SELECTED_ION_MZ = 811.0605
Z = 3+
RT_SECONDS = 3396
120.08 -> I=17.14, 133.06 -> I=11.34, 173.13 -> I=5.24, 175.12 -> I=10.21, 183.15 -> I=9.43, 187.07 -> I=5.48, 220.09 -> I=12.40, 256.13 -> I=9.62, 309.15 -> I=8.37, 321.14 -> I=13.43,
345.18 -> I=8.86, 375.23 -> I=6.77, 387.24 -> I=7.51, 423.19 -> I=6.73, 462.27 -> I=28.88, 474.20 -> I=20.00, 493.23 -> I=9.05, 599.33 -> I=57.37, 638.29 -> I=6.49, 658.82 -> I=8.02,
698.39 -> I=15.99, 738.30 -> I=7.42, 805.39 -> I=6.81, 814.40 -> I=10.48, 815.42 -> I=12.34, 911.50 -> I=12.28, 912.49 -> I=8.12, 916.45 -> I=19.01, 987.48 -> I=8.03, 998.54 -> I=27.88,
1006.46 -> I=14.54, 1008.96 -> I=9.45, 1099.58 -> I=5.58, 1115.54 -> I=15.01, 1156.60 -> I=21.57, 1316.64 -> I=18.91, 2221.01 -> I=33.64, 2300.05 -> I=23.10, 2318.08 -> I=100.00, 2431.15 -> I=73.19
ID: LPGFGDSIEAQC(cam)GTSVNVHSSLR
Conf.: 99%
Calculated monoisotopic mass: 2430.1598 Da
Error: -0.0 ppm
Intensity explained: 79%
Bond coverage: 15 of 22
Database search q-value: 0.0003
From protein: Ovalbumin (SERPINB14, P01012)
Position in protein: 63-85
Organism: Gallus gallus
Measured neutral mass: 2430.160 Da
Residues whose order the peaks leave open: G3-F4, G5-E9, V16-N17, S21-L22
Fragment matches:
  175.12 y1
  375.23 y3
  462.27 y4
  599.33 y5
  698.39 y6
  911.50 y8
  998.54 y9
  1099.58 y10
  1156.60 y11
  1316.64 y12
  658.82 y12 2+
  1008.96 y19 2+
  2221.01 y21
  2318.08 y22
  916.45 b9
  987.48 b10
  1115.54 b11
  2300.05 y22-H2O
  183.15 a2
  805.39 precursor-NH3 3+
  2431.15 precursor
  345.18 internal GTSV
  474.20 internal PGFGD
  120.08 immonium F

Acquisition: Organisms in this study: Homo sapiens and Mus musculus. Digestion: trypsin. Acquisition was done on Q Exactive.